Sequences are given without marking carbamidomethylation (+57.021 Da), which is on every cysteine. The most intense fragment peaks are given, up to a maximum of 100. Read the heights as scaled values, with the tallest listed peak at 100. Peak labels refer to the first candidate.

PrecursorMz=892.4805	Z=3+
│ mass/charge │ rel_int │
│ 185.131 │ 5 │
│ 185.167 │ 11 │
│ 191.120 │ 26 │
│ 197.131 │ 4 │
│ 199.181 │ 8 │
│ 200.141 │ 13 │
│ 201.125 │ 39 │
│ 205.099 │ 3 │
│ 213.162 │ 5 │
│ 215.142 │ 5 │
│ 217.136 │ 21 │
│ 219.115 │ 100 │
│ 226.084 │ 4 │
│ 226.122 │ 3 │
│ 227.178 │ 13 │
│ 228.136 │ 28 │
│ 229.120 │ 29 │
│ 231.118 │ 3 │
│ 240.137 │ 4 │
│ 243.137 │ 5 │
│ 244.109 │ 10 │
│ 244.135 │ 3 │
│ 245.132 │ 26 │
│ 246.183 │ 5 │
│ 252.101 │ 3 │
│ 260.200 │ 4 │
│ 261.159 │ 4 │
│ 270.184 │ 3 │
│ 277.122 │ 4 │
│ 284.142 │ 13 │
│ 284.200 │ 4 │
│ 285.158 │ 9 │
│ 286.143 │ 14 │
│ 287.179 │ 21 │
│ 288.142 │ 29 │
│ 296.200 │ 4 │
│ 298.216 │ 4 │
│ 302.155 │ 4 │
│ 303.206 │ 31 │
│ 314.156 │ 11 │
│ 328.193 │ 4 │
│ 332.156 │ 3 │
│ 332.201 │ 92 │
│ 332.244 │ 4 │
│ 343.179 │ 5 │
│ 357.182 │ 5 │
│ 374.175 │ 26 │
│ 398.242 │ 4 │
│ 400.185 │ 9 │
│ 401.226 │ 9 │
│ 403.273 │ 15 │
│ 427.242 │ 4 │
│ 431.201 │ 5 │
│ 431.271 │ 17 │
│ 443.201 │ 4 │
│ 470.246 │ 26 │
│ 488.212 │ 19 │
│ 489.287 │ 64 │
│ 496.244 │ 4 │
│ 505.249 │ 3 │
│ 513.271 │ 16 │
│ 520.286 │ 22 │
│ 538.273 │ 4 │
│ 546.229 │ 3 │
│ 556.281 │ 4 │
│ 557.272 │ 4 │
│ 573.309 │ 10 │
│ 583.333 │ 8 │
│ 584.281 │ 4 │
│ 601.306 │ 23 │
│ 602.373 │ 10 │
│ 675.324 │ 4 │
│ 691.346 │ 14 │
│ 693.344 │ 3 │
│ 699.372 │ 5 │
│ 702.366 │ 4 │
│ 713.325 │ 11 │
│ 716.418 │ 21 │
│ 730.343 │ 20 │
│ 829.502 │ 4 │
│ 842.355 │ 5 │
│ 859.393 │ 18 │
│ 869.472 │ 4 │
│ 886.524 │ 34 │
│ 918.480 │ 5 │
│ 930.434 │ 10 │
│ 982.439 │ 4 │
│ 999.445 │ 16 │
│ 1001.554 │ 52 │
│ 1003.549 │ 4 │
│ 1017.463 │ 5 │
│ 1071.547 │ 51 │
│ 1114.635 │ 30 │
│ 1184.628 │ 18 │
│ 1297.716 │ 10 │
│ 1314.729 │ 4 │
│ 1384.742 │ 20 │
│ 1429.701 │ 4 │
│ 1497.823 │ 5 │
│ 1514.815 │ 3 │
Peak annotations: 246.183 = y2, 303.206 = y3, 489.287 = y4, 602.373 = y5, 716.418 = y6, 829.502 = y7, 886.524 = y8, 1001.554 = y9, 1114.635 = y10, 219.115 = b2, 332.201 = b3, 431.271 = b4, 918.480 = b8, 1497.823 = y14-NH3, 191.120 = a2, 403.273 = a4, 284.200 = internal AIV, 285.158 = internal GLN, 286.143 = internal IDG, 343.179 = internal WGV, 357.182 = internal ENL, 374.175 = internal PFE, 398.242 = internal GLNI, 400.185 = internal DGLN, 488.212 = internal PFEN, 601.306 = internal PFENL, 730.343 = internal PFENLE
Possible peptides: {"FAIVPFENLEEASLIDGLNIWGVK as its M+1 isotope": "85%"}
Mods: none
Elemental formula: C126H192N28O36
Calculated monoisotopic mass: 2673.4054 Da
Share of listed intensity explained: 48%
Backbone bonds with an ion: 13 of 23
Observed mass: 2674.420 Da (M+1 peak)
Order not shown by the fragments: F1-A2, P5-N8, L9-L14, V23-K24

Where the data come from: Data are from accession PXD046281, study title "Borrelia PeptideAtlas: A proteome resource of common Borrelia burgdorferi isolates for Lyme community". The material is from Borreliella burgdorferi.